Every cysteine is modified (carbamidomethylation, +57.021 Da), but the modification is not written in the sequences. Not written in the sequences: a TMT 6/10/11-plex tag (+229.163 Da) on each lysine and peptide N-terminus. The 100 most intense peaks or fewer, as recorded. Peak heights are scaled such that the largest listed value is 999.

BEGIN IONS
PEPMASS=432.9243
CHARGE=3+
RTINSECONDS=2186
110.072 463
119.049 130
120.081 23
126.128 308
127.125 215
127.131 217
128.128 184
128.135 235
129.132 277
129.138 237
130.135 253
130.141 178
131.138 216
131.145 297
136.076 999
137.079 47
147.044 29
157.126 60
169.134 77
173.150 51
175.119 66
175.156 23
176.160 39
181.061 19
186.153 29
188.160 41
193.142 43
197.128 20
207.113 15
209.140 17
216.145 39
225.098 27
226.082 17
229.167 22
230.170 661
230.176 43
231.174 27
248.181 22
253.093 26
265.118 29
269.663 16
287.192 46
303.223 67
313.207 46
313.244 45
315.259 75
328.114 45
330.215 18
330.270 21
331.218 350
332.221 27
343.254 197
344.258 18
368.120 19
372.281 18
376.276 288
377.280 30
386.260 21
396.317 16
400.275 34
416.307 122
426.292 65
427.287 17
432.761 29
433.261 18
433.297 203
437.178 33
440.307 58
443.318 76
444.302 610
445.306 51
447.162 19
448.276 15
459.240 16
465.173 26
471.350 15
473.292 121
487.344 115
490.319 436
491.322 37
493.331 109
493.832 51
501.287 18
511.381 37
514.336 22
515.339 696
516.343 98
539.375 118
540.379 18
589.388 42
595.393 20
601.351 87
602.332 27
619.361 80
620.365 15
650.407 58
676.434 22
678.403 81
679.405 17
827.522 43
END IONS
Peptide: TIAYENK
Conf.: 0.99
Molecular formula: C53[13C]8H99N11[15N]2O17
Monoisotopic mass: 1295.7491 Da
Precursor error: +1.5 ppm
Share of listed intensity explained: 72%
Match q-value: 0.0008
Protein match: Galectin-3-binding protein (LGALS3BP, Q08380)
Protein positions: 515-521
Observed mass: 1295.751 Da
Fragment matches:
376.276 y1
490.319 y2
619.361 y3
331.218 b1
444.302 b2
515.339 b3
678.403 b4
473.292 y2-NH3
601.351 y3-H2O
602.332 y3-NH3
426.292 b2-H2O
303.223 a1
416.307 a2
487.344 a3
650.407 a4
136.076 imm Y
230.170 intact tag
126.128 reporter
127.125 reporter
127.131 reporter
128.128 reporter
128.135 reporter
129.132 reporter
129.138 reporter
130.135 reporter
130.141 reporter
131.138 reporter
131.145 reporter
137.079 imm Y iso1
231.174 intact tag iso1
332.221 b1 iso1
377.280 y1 iso1
445.306 b2 iso1
491.322 y2 iso1
516.343 b3 iso1
620.365 y3 iso1
679.405 b4 iso1

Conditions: Sample source (organism): Homo sapiens. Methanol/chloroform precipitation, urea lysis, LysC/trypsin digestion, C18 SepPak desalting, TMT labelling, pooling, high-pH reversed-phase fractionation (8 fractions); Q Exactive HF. Recorded for this sample: run type: fraction series; material: cells; fraction: 4. The proteins underwent trypsin digestion. The instrument was Q Exactive HF, and the fragmentation method was HCD.